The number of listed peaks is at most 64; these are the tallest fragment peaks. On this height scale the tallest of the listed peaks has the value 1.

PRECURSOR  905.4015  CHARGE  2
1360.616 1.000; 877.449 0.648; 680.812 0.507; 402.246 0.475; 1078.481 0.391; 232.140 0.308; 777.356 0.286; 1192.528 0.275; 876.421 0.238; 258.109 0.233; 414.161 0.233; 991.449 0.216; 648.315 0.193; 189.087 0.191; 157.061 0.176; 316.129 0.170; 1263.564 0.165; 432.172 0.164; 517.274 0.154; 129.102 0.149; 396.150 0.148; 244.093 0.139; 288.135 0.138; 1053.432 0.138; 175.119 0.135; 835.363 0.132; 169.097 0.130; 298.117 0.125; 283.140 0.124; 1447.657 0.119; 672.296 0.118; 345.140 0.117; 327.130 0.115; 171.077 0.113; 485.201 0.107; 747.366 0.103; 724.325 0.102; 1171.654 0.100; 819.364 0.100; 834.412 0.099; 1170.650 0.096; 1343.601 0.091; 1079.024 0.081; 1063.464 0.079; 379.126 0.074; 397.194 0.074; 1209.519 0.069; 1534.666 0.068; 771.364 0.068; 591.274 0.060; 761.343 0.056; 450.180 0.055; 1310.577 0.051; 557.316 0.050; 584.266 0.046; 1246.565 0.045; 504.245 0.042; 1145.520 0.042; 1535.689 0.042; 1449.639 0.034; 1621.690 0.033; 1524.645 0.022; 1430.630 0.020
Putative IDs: {"TSSSSPANSDVEMDGIGR": "99%"}
PTMs: none; Bond coverage: 15 of 17; Protein: Zinc finger, C3H1-type containing (Zfc3h1, B2RT41); Position in protein: 804-821; Neutral mass: 1808.788 Da
Fragment ions:
ion	m/z
internal-PA	169.097
b2-18	171.077
y1	175.119
b2	189.087
y2	232.140
b3-18	258.109
internal-PAN	283.140
b4-18	345.140
y4	402.246
b5-18	432.172
b5	450.180
internal-PANSD	485.201
y5	517.274
internal-PANSDV	584.266
y6	648.315
y13-17(2+)	672.296
y13(2+)	680.812
y14(2+)	724.325
y7	777.356
y8	876.421
y9	991.449
y10	1078.481
y11	1192.528
y12	1263.564
y13-17	1343.601
y13	1360.616
y14-17	1430.630
y14	1447.657
y15	1534.666

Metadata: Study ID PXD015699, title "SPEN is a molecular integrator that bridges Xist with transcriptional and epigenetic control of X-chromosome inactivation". Taxon: Mus musculus. Sample details: material: nuclear extract; extract: GFP-trap immunoprecipitate. enzyme=trypsin. Fragmentation was carried out by HCD, with Q Exactive HF-X as the instrument.